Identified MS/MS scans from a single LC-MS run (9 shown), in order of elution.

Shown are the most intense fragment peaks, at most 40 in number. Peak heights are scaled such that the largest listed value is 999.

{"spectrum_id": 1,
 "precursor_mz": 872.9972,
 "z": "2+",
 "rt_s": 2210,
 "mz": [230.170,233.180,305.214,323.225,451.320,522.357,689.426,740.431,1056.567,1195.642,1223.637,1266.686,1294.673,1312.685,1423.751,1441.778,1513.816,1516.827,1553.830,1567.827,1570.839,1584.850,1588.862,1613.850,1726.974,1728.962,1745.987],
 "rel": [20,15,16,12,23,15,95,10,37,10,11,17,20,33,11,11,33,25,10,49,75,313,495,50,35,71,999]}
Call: [TMTpro]-RLDSASASMAK[TMTpro] (90%)
Bond coverage: 4 of 10; Order not shown by the fragments: R1-D3, S4-A7, S8-M9
Annotated peaks:
- 451.32: y1
- 522.36: y2
- 740.43: y4
- 1056.57: y8
- 689.43: b3
- 1223.64: b9
- 1294.67: b10
- 1195.64: a9
- 1266.69: a10
- 305.21: cleaved tag

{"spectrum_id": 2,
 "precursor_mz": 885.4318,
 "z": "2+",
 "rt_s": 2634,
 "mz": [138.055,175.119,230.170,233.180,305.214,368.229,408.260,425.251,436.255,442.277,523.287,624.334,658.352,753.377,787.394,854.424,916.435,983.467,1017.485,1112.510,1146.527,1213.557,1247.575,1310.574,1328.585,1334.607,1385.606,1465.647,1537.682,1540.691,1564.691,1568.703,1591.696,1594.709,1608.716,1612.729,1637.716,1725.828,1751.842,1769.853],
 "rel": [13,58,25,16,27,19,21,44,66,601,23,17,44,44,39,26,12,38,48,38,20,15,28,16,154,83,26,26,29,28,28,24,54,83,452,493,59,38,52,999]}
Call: [TMTpro]-MSTETEETDGPLR (99%)
Bond coverage: 11 of 12; Order not shown by the fragments: P11-L12
Annotated peaks:
- 175.12: y1
- 442.28: y4
- 658.35: y6
- 787.39: y7
- 916.44: y8
- 1017.49: y9
- 1146.53: y10
- 1247.58: y11
- 1334.61: y12
- 436.26: b1
- 523.29: b2
- 624.33: b3
- 753.38: b4
- 854.42: b5
- 983.47: b6
- 1112.51: b7
- 1213.56: b8
- 1328.59: b9
- 1385.61: b10
- 368.23: y3-NH3
- 425.25: y4-NH3
- 1310.57: b9-H2O
- 408.26: a1
- 1769.85: p
- 305.21: cleaved tag

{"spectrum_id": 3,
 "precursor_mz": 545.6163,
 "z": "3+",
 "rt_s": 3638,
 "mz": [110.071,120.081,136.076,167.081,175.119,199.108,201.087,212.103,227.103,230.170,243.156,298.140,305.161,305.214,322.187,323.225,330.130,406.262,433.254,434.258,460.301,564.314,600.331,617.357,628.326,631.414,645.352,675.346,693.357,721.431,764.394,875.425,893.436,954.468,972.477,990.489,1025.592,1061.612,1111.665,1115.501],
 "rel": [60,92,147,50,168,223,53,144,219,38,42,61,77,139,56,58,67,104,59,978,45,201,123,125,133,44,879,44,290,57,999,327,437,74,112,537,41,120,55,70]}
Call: [TMTpro]-EPNPEAEELFR (99%)
Bond coverage: 8 of 10; Order not shown by the fragments: P2-N3, E8-L9
Annotated peaks:
- 175.12: y1
- 322.19: y2
- 564.31: y4
- 693.36: y5
- 764.39: y6
- 893.44: y7
- 990.49: y8
- 434.26: b1
- 645.35: b3
- 305.16: y2-NH3
- 675.35: y5-H2O
- 875.43: y7-H2O
- 972.48: y8-H2O
- 628.33: b3-NH3
- 406.26: a1
- 617.36: a3
- 199.11: PE-CO internal
- 201.09: EA internal
- 212.10: PN internal
- 227.10: PE internal
- 298.14: PEA internal
- 330.13: EAE internal
- 120.08: imm F
- 305.21: cleaved tag

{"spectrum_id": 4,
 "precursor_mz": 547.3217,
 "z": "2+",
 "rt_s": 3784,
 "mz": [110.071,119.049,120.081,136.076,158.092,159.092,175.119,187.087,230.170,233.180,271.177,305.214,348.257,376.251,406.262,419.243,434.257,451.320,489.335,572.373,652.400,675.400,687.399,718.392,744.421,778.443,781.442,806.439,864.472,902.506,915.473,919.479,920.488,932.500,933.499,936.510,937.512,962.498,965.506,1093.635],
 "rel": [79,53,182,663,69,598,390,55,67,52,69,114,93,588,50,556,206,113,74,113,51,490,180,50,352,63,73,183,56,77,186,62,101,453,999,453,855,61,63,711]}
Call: [TMTpro]-AIADMLR (99%)
Bond coverage: 5 of 6; Order not shown by the fragments: A3-D4
Annotated peaks:
- 175.12: y1
- 419.24: y3
- 718.39: y6
- 376.25: b1
- 489.34: b2
- 675.40: b4
- 806.44: b5
- 158.09: y1-NH3
- 271.18: y2-NH3
- 348.26: a1
- 778.44: a5
- 1093.64: p
- 305.21: cleaved tag

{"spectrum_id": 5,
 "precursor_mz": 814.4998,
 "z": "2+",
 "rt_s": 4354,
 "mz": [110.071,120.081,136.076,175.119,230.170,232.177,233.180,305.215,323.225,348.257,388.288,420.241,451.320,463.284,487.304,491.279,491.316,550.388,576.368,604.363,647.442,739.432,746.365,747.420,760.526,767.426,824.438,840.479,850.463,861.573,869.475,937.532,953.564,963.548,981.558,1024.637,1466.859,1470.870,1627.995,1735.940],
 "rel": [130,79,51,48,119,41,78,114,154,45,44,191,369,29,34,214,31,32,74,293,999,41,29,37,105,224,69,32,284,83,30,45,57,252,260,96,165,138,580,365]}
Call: [TMTpro]-DAIYTIPVK[TMTpro] (99%)
Bond coverage: 8 of 8; Order not shown by the fragments: none
Annotated peaks:
- 451.32: y1
- 550.39: y2
- 647.44: y3
- 760.53: y4
- 861.57: y5
- 1024.64: y6
- 420.24: b1
- 491.28: b2
- 604.36: b3
- 767.43: b4
- 981.56: b6
- 850.46: b5-H2O
- 963.55: b6-H2O
- 463.28: a2
- 576.37: a3
- 739.43: a4
- 953.56: a6
- 1628.00: p
- 136.08: imm Y
- 305.22: cleaved tag

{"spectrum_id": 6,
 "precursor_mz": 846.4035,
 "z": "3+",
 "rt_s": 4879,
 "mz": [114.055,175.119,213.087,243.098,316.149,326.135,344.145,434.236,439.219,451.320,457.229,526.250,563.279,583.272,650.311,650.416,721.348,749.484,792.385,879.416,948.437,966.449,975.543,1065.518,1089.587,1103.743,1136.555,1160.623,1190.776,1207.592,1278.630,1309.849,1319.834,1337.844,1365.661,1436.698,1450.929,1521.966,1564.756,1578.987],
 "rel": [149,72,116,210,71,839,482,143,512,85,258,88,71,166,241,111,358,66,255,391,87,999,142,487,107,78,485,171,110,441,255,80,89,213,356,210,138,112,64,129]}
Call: [Acetyl]-AETLSGLGDSGAASAAAVSSAASETGTR (99%)
Bond coverage: 19 of 27; Order not shown by the fragments: S5-S10, G11-A12, T25-T27
Annotated peaks:
- 175.12: y1
- 434.24: y4
- 563.28: y5
- 650.31: y6
- 721.35: y7
- 792.39: y8
- 879.42: y9
- 966.45: y10
- 1065.52: y11
- 1136.56: y12
- 1207.59: y13
- 1278.63: y14
- 1365.66: y15
- 1436.70: y16
- 1564.76: y18
- 114.06: b1
- 243.10: b2
- 344.15: b3
- 457.23: b4
- 948.44: y10-H2O
- 326.14: b3-H2O
- 439.22: b4-H2O
- 526.25: b5-H2O
- 583.27: b6-H2O
- 316.15: a3

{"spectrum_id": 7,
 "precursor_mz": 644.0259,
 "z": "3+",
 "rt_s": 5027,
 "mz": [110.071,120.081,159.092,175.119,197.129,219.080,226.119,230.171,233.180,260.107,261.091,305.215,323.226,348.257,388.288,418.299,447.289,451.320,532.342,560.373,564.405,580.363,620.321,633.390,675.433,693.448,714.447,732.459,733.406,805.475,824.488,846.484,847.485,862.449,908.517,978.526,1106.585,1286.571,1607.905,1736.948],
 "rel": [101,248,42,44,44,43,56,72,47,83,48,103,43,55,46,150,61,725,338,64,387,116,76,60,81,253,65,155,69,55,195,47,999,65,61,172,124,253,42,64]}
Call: [TMTpro]-INLSDMQMEIK[TMTpro] (99%)
Bond coverage: 9 of 10; Order not shown by the fragments: L3-S4
Annotated peaks:
- 451.32: y1
- 564.41: y2
- 693.45: y3
- 824.49: y4
- 418.30: b1
- 532.34: b2
- 732.46: b4
- 847.49: b5
- 978.53: b6
- 1106.59: b7
- 675.43: y3-H2O
- 714.45: b4-H2O
- 260.11: MQ internal
- 261.09: ME internal
- 305.22: cleaved tag

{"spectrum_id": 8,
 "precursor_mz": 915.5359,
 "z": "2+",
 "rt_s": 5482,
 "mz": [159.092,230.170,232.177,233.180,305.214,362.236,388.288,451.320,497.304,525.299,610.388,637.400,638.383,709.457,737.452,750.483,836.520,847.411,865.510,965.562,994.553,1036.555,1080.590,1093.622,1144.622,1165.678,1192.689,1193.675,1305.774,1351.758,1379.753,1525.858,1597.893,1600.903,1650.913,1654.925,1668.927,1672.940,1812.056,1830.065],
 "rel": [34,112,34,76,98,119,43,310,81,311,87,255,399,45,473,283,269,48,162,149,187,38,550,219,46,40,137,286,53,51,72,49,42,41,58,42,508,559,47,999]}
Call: [TMTpro]-GYIVVEDLWK[TMTpro] (99%)
Bond coverage: 9 of 9; Order not shown by the fragments: none
Annotated peaks:
- 451.32: y1
- 637.40: y2
- 750.48: y3
- 865.51: y4
- 994.55: y5
- 1093.62: y6
- 1192.69: y7
- 1305.77: y8
- 362.24: b1
- 525.30: b2
- 638.38: b3
- 737.45: b4
- 836.52: b5
- 965.56: b6
- 1080.59: b7
- 1193.68: b8
- 1379.75: b9
- 497.30: a2
- 610.39: a3
- 709.46: a4
- 1165.68: a8
- 1351.76: a9
- 1830.07: p
- 159.09: imm W
- 305.21: cleaved tag

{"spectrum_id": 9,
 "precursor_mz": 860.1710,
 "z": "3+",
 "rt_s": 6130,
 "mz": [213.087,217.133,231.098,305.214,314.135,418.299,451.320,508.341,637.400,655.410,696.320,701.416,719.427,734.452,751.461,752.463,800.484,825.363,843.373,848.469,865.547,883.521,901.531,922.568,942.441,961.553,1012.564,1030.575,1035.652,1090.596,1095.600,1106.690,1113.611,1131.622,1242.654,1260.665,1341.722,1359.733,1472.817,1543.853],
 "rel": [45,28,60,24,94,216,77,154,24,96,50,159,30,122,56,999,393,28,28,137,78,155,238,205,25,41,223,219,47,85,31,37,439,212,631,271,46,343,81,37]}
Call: [TMTpro]-LPGEVTETEVIALGLPFGK[TMTpro] (99%)
Bond coverage: 16 of 18; Order not shown by the fragments: P2-E4
Annotated peaks:
- 451.32: y1
- 508.34: y2
- 655.41: y3
- 752.46: y4
- 865.55: y5
- 922.57: y6
- 1035.65: y7
- 1106.69: y8
- 418.30: b1
- 701.42: b4
- 800.48: b5
- 901.53: b6
- 1030.58: b7
- 1131.62: b8
- 1260.67: b9
- 1359.73: b10
- 1472.82: b11
- 1543.85: b12
- 637.40: y3-H2O
- 734.45: y4-H2O
- 883.52: b6-H2O
- 1012.56: b7-H2O
- 1113.61: b8-H2O
- 1242.65: b9-H2O
- 1341.72: b10-H2O
- 213.09: TE-H2O internal
- 231.10: TE internal
- 305.21: cleaved tag

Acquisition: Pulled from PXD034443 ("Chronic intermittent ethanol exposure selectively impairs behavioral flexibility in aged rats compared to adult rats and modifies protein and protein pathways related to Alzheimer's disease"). Species of origin: Rattus norvegicus. For digestion, trypsin was used. The mass spectrometer was Q Exactive HF.